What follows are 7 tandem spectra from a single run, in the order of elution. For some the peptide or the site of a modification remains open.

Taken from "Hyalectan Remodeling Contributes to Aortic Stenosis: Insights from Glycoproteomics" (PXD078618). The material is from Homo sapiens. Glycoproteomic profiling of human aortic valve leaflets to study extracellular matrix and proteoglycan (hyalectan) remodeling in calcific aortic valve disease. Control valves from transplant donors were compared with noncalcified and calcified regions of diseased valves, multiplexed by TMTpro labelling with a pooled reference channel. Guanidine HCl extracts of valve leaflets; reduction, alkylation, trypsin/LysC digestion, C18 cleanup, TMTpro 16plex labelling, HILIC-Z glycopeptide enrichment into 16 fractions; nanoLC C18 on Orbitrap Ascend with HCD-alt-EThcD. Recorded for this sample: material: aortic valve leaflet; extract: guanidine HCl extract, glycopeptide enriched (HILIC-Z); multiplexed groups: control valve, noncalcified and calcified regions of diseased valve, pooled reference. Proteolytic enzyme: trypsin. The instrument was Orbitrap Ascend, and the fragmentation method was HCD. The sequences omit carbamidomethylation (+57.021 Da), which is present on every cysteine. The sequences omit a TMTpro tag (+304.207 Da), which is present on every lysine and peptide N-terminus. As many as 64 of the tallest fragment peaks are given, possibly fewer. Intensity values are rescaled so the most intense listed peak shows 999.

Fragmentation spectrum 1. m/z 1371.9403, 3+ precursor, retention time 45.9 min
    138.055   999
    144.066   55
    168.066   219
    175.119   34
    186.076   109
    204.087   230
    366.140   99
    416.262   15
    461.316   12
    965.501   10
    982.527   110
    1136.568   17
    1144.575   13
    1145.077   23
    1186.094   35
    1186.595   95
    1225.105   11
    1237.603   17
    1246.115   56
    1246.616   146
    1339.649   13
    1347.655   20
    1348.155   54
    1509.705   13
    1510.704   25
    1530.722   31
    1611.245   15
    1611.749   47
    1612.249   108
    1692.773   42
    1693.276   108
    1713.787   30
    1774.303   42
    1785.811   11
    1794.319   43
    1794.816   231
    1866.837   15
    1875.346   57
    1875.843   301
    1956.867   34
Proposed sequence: RGTFTDCALAN[Glycan:HexNAc5Hex5]MTEQIR, probability 90%
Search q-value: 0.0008 | From protein: Collagen alpha-2(VI) chain (COL6A2, P12110) | Order taken from the database: G2-D6, C7-E14, Q15-I16
What each peak is:
    138.055   999 [HexNAc fragment]
    144.066   55 [HexNAc fragment]
    168.066   219 [HexNAc-2H2O]
    175.119   34 [y1]
    186.076   109 [HexNAc-H2O]
    204.087   230 [HexNAc]
    366.140   99 [HexHexNAc]
    416.262   15 [y3]
    461.316   12 [b1]
    965.501   10 [b6-17]
    982.527   110 [b6]
    1136.568   17 [unassigned]
    1144.575   13 [Y0^2+]
    1145.077   23 [Y0^2+ iso1]
    1186.094   35 [unassigned]
    1186.595   95 [unassigned]
    1225.105   11 [unassigned]
    1237.603   17 [unassigned]
    1246.115   56 [Y1^2+]
    1246.616   146 [Y1^2+ iso1]
    1339.649   13 [unassigned]
    1347.655   20 [Y2^2+]
    1348.155   54 [Y2^2+ iso1]
    1509.705   13 [Y4^2+]
    1510.704   25 [unassigned]
    1530.722   31 [unassigned]
    1611.245   15 [unassigned]
    1611.749   47 [unassigned]
    1612.249   108 [unassigned]
    1692.773   42 [unassigned]
    1693.276   108 [unassigned]
    1713.787   30 [unassigned]
    1774.303   42 [unassigned]
    1785.811   11 [unassigned]
    1794.319   43 [unassigned]
    1794.816   231 [unassigned]
    1866.837   15 [unassigned]
    1875.346   57 [unassigned]
    1875.843   301 [unassigned]
    1956.867   34 [unassigned]

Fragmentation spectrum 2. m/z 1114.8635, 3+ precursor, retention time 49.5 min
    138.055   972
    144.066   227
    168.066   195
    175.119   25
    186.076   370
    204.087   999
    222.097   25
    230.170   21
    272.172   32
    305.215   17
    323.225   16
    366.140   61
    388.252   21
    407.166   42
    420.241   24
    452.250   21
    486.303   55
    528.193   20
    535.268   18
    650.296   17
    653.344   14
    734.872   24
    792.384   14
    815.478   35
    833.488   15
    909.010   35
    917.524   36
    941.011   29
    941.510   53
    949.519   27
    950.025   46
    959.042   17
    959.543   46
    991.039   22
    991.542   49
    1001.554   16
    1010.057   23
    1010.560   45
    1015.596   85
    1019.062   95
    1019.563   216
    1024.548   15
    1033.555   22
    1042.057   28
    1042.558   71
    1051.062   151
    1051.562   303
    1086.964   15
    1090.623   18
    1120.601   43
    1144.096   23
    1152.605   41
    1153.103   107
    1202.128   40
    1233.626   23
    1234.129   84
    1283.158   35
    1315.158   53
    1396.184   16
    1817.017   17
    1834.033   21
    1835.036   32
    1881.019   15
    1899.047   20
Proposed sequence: M[Oxidation]IENGSLSFLPTLR with an N-glycan of about 1445 Da, composition not settled, probability 90%
What each peak is:
    138.055   972 [HexNAc fragment]
    144.066   227 [HexNAc fragment]
    168.066   195 [HexNAc-2H2O]
    175.119   25 [y1]
    186.076   370 [HexNAc-H2O]
    204.087   999 [HexNAc]
    222.097   25 [unassigned]
    230.170   21 [unassigned]
    272.172   32 [unassigned]
    305.215   17 [whole tag]
    323.225   16 [unassigned]
    366.140   61 [HexHexNAc]
    388.252   21 [unassigned]
    407.166   42 [unassigned]
    420.241   24 [unassigned]
    452.250   21 [b1]
    486.303   55 [y4]
    528.193   20 [Hex2HexNAc]
    535.268   18 [unassigned]
    650.296   17 [unassigned]
    653.344   14 [unassigned]
    734.872   24 [unassigned]
    792.384   14 [unassigned]
    815.478   35 [y7-18]
    833.488   15 [y7]
    909.010   35 [unassigned]
    917.524   36 [unassigned]
    941.011   29 [unassigned]
    941.510   53 [unassigned]
    949.519   27 [Y0^2+]
    950.025   46 [Y0^2+ iso1]
    959.042   17 [unassigned]
    959.543   46 [unassigned]
    991.039   22 [unassigned]
    991.542   49 [unassigned]
    1001.554   16 [b7-64]
    1010.057   23 [unassigned]
    1010.560   45 [unassigned]
    1015.596   85 [y9-18]
    1019.062   95 [unassigned]
    1019.563   216 [unassigned]
    1024.548   15 [unassigned]
    1033.555   22 [unassigned]
    1042.057   28 [unassigned]
    1042.558   71 [unassigned]
    1051.062   151 [Y1^2+]
    1051.562   303 [Y1^2+ iso1]
    1086.964   15 [unassigned]
    1090.623   18 [y10]
    1120.601   43 [unassigned]
    1144.096   23 [unassigned]
    1152.605   41 [unassigned]
    1153.103   107 [unassigned]
    1202.128   40 [unassigned]
    1233.626   23 [Y3^2+]
    1234.129   84 [unassigned]
    1283.158   35 [unassigned]
    1315.158   53 [unassigned]
    1396.184   16 [unassigned]
    1817.017   17 [unassigned]
    1834.033   21 [unassigned]
    1835.036   32 [unassigned]
    1881.019   15 [unassigned]
    1899.047   20 [unassigned]

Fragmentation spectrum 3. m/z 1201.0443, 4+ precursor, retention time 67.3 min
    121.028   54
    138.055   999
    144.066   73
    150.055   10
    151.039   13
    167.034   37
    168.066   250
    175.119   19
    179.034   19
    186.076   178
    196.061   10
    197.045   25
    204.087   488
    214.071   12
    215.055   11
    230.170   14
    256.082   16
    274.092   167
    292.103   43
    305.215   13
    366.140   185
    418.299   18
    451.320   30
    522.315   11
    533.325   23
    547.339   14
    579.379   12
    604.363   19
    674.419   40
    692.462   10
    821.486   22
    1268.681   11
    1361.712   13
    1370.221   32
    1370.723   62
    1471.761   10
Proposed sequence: LDAPTNLQFVNETDSTVLVR carrying about 2264 Da of N-glycan of unsettled composition, taking the precursor as the M+1 isotope peak, probability 90%
What each peak is:
    121.028   54 [unassigned]
    138.055   999 [HexNAc fragment]
    144.066   73 [HexNAc fragment]
    150.055   10 [unassigned]
    151.039   13 [unassigned]
    167.034   37 [unassigned]
    168.066   250 [HexNAc-2H2O]
    175.119   19 [y1]
    179.034   19 [unassigned]
    186.076   178 [HexNAc-H2O]
    196.061   10 [unassigned]
    197.045   25 [unassigned]
    204.087   488 [HexNAc]
    214.071   12 [unassigned]
    215.055   11 [unassigned]
    230.170   14 [unassigned]
    256.082   16 [unassigned]
    274.092   167 [unassigned]
    292.103   43 [unassigned]
    305.215   13 [whole tag]
    366.140   185 [HexHexNAc]
    418.299   18 [b1]
    451.320   30 [unassigned]
    522.315   11 [unassigned]
    533.325   23 [b2]
    547.339   14 [unassigned]
    579.379   12 [unassigned]
    604.363   19 [b3]
    674.419   40 [y6]
    692.462   10 [unassigned]
    821.486   22 [unassigned]
    1268.681   11 [Y0^2+]
    1361.712   13 [y12-18]
    1370.221   32 [Y1^2+]
    1370.723   62 [Y1^2+ iso1]
    1471.761   10 [Y2^2+]

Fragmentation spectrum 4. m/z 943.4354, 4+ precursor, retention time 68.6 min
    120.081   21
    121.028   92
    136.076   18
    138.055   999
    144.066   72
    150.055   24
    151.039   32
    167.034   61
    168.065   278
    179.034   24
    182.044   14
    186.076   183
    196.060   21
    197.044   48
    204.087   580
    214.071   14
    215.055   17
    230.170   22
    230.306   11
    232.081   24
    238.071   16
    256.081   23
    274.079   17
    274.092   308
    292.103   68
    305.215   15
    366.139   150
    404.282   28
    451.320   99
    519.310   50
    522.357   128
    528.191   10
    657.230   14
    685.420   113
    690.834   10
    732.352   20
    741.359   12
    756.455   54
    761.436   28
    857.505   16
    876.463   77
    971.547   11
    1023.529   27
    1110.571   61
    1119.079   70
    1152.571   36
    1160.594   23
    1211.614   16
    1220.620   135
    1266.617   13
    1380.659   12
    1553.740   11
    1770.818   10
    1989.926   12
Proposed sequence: VDLEDFENNTAYAK carrying about 1534 Da of N-glycan of unsettled composition, probability 90%
What each peak is:
    120.081   21 [immonium F]
    121.028   92 [unassigned]
    136.076   18 [immonium Y]
    138.055   999 [HexNAc fragment]
    144.066   72 [HexNAc fragment]
    150.055   24 [unassigned]
    151.039   32 [unassigned]
    167.034   61 [unassigned]
    168.065   278 [HexNAc-2H2O]
    179.034   24 [unassigned]
    182.044   14 [unassigned]
    186.076   183 [HexNAc-H2O]
    196.060   21 [unassigned]
    197.044   48 [unassigned]
    204.087   580 [HexNAc]
    214.071   14 [unassigned]
    215.055   17 [unassigned]
    230.170   22 [unassigned]
    230.306   11 [unassigned]
    232.081   24 [unassigned]
    238.071   16 [unassigned]
    256.081   23 [unassigned]
    274.079   17 [unassigned]
    274.092   308 [unassigned]
    292.103   68 [unassigned]
    305.215   15 [whole tag]
    366.139   150 [HexHexNAc]
    404.282   28 [b1]
    451.320   99 [y1]
    519.310   50 [b2]
    522.357   128 [y2]
    528.191   10 [Hex2HexNAc]
    657.230   14 [unassigned]
    685.420   113 [y3]
    690.834   10 [unassigned]
    732.352   20 [unassigned]
    741.359   12 [unassigned]
    756.455   54 [y4]
    761.436   28 [b4]
    857.505   16 [y5]
    876.463   77 [b5]
    971.547   11 [y6]
    1023.529   27 [b6]
    1110.571   61 [unassigned]
    1119.079   70 [Y0^2+]
    1152.571   36 [b7]
    1160.594   23 [unassigned]
    1211.614   16 [unassigned]
    1220.620   135 [Y1^2+]
    1266.617   13 [b8]
    1380.659   12 [b9]
    1553.740   11 [unassigned]
    1770.818   10 [unassigned]
    1989.926   12 [unassigned]

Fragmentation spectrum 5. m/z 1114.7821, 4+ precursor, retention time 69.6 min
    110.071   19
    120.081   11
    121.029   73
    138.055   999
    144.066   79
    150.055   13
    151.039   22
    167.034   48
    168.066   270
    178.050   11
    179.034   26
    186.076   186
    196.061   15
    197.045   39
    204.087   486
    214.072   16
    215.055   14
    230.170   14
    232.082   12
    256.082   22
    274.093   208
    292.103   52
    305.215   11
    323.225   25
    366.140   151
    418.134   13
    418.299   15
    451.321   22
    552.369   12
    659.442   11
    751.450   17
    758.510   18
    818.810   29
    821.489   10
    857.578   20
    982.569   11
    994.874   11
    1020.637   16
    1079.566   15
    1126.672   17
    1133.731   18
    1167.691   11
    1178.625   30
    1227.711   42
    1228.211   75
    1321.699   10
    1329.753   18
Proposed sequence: not identified

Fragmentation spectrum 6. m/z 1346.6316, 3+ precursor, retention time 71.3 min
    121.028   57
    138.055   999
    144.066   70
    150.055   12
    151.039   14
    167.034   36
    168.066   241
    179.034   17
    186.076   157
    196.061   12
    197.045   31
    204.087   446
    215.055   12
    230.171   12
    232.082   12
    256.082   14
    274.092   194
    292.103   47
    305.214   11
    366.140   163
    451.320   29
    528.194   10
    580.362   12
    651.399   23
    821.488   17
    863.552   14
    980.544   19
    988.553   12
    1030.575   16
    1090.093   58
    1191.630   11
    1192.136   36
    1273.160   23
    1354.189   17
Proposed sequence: NMTLFSDLVAEK with an N-glycan of about 2061 Da, composition not settled, taking the precursor as the M+1 isotope peak, probability 90%
What each peak is:
    121.028   57 [unassigned]
    138.055   999 [HexNAc fragment]
    144.066   70 [HexNAc fragment]
    150.055   12 [unassigned]
    151.039   14 [unassigned]
    167.034   36 [unassigned]
    168.066   241 [HexNAc-2H2O]
    179.034   17 [unassigned]
    186.076   157 [HexNAc-H2O]
    196.061   12 [unassigned]
    197.045   31 [unassigned]
    204.087   446 [HexNAc]
    215.055   12 [unassigned]
    230.171   12 [unassigned]
    232.082   12 [unassigned]
    256.082   14 [unassigned]
    274.092   194 [unassigned]
    292.103   47 [unassigned]
    305.214   11 [whole tag]
    366.140   163 [HexHexNAc]
    451.320   29 [y1]
    528.194   10 [Hex2HexNAc]
    580.362   12 [y2]
    651.399   23 [y3]
    821.488   17 [unassigned]
    863.552   14 [y5]
    980.544   19 [unassigned]
    988.553   12 [Y0^2+]
    1030.575   16 [unassigned]
    1090.093   58 [Y1^2+]
    1191.630   11 [Y2^2+]
    1192.136   36 [unassigned]
    1273.160   23 [unassigned]
    1354.189   17 [unassigned]

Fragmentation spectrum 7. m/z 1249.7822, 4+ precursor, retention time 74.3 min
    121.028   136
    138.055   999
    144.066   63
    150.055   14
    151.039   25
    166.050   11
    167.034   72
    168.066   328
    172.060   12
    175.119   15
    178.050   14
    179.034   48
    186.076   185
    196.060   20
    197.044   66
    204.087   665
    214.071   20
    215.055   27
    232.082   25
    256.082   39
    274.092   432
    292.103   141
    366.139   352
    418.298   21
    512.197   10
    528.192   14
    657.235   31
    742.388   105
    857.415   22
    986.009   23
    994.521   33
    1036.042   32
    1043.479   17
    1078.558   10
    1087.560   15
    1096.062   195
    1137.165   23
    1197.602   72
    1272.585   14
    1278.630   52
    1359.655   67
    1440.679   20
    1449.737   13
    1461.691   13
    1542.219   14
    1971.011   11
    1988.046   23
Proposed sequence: LAN[Glycan:HexNAc5Hex6Fuc1NeuAc3]LTQGEDQYYLR picked at isotope +1, probability 90%
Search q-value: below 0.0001 | From protein: Clusterin (CLU, P10909) | Order taken from the database: A2-L4, T5-Q6, G7-E8, Q10-L13
What each peak is:
    121.028   136 [unassigned]
    138.055   999 [HexNAc fragment]
    144.066   63 [HexNAc fragment]
    150.055   14 [unassigned]
    151.039   25 [unassigned]
    166.050   11 [unassigned]
    167.034   72 [unassigned]
    168.066   328 [HexNAc-2H2O]
    172.060   12 [unassigned]
    175.119   15 [y1]
    178.050   14 [unassigned]
    179.034   48 [unassigned]
    186.076   185 [HexNAc-H2O]
    196.060   20 [unassigned]
    197.044   66 [unassigned]
    204.087   665 [HexNAc]
    214.071   20 [unassigned]
    215.055   27 [unassigned]
    232.082   25 [unassigned]
    256.082   39 [unassigned]
    274.092   432 [NeuAc-H2O]
    292.103   141 [NeuAc]
    366.139   352 [HexHexNAc]
    418.298   21 [b1]
    512.197   10 [HexHexNAcFuc]
    528.192   14 [Hex2HexNAc]
    657.235   31 [HexHexNAcNeuAc]
    742.388   105 [y5]
    857.415   22 [y6]
    986.009   23 [unassigned]
    994.521   33 [Y0^2+]
    1036.042   32 [unassigned]
    1043.479   17 [y8]
    1078.558   10 [unassigned]
    1087.560   15 [unassigned]
    1096.062   195 [Y1^2+]
    1137.165   23 [unassigned]
    1197.602   72 [Y2^2+]
    1272.585   14 [y10]
    1278.630   52 [Y3^2+]
    1359.655   67 [Y4^2+]
    1440.679   20 [Y5^2+]
    1449.737   13 [unassigned]
    1461.691   13 [unassigned]
    1542.219   14 [unassigned]
    1971.011   11 [unassigned]
    1988.046   23 [Y0]